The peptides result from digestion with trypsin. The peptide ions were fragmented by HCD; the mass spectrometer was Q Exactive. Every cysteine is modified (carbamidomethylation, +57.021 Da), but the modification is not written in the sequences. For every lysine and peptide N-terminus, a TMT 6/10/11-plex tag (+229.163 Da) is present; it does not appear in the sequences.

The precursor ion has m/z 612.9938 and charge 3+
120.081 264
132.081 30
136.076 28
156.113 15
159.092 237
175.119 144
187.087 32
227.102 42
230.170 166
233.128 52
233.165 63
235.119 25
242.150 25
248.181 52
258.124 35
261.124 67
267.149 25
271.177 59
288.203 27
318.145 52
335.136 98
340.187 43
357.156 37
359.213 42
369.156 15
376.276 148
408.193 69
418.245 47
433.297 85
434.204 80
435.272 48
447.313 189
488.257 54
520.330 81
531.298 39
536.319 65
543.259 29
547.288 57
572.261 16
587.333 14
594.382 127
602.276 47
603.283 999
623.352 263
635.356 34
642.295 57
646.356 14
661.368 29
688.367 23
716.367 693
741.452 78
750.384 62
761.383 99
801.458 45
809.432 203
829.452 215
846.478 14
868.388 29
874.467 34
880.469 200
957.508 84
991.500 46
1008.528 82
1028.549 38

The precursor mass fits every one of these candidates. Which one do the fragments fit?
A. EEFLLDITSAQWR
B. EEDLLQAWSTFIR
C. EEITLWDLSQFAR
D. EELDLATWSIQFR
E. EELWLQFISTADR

(B)

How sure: firm
Peak labels:
* 120.081 = imm. F
* 159.092 = imm. W
* 175.119 = y(1)
* 230.170 = whole tag
* 242.150 = internal-LQ
* 258.124 = internal-AW
* 271.177 = y(2)-NH3
* 288.203 = y(2)
* 359.213 = b(1)
* 418.245 = y(3)-NH3
* 435.272 = y(3)
* 488.257 = b(2)
* 536.319 = y(4)
* 603.283 = b(3)
* 623.352 = y(5)
* 716.367 = b(4)
* 801.458 = a(5)
* 809.432 = y(6)
* 829.452 = b(5)
* 880.469 = y(7)
* 957.508 = b(6)
* 991.500 = y(8)-NH3
* 1008.528 = y(8)
* 1028.549 = b(7)